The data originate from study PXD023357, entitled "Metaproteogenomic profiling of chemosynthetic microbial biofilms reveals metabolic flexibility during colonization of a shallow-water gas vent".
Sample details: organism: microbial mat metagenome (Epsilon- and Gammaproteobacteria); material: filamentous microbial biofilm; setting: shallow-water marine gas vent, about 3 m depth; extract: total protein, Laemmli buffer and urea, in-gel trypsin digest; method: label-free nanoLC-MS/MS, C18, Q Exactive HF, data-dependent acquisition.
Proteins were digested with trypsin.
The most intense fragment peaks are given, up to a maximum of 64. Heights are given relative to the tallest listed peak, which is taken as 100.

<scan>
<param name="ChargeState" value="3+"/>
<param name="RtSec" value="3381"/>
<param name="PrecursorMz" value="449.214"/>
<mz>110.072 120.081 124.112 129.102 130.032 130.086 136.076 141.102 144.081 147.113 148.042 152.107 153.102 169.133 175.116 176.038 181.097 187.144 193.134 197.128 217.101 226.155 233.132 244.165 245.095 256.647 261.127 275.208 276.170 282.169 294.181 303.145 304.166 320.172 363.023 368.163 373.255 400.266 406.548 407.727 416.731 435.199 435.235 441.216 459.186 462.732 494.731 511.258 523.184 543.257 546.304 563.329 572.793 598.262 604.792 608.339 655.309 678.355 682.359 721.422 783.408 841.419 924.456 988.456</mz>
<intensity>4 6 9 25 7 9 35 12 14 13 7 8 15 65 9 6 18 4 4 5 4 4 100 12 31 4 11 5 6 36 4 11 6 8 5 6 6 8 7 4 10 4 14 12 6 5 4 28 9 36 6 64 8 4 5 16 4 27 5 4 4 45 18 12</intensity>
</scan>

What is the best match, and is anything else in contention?
M(+15.99)IPM(+15.99)YDYRPK (99%)

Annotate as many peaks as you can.
m/z 233.132: a2
m/z 563.329: y4
m/z 841.419: y6
m/z 282.169: y4++
m/z 543.257: y8++
m/z 136.076: Imm-Y
m/z 245.095: internal PM(+15.99)
m/z 511.258: y8-CH4SO++
m/z 678.355: y5
m/z 129.102: y1-H2O
m/z 924.456: y7-CH4SO
m/z 147.113: y1
m/z 244.165: y2
m/z 441.216: b4-CH4SO
m/z 988.456: y7
m/z 261.127: b2
m/z 523.184: internal PM(+15.99)YD
m/z 130.086: y1-NH3
m/z 320.172: internal YR
m/z 400.266: y3
m/z 546.304: y4-NH3
m/z 462.732: y7-CH4SO++
m/z 197.128: b2-CH4SO
m/z 226.155: y2-H2O
m/z 435.199: internal DYR
m/z 494.731: y7++
m/z 598.262: internal YDYR
m/z 294.181: b3-CH4SO
m/z 217.101: internal PM(+15.99)-CO

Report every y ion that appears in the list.
y1, y2, y3, y4, y5, y6, y7 and y8.

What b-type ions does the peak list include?
b2.